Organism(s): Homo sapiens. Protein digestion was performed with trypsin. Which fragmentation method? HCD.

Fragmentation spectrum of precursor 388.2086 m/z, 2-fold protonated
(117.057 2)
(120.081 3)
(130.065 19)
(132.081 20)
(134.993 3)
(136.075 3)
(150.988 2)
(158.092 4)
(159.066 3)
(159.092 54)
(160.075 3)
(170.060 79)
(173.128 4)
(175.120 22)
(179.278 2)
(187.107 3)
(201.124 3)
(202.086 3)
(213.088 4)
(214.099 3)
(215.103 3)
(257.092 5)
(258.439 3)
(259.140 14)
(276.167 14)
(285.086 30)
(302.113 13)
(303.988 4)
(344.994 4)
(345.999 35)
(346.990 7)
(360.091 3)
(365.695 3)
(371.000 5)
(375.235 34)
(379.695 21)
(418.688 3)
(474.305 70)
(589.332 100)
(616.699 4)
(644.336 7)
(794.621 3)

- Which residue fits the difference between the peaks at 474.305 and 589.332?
  Gap: 115.027 | Match: aspartate (D) | Residue mass: 115.027

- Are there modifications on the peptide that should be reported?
  Modifications to report: none.

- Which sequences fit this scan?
  WDVVTR
Estimated confidence: near certain, 99%
Next best: none found

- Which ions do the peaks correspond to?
  589.332 y5+, 474.305 y4+, 159.092 immonium W, 375.235 y3+, 175.120 y1+, 379.695 precursor-NH3++, 259.140 y2-NH3+, 276.167 y2+, 302.113 b2+, 158.092 y1-NH3+, 173.128 internal VT-CO, 215.103 internal DV, 201.124 internal VT, 187.107 internal DV-CO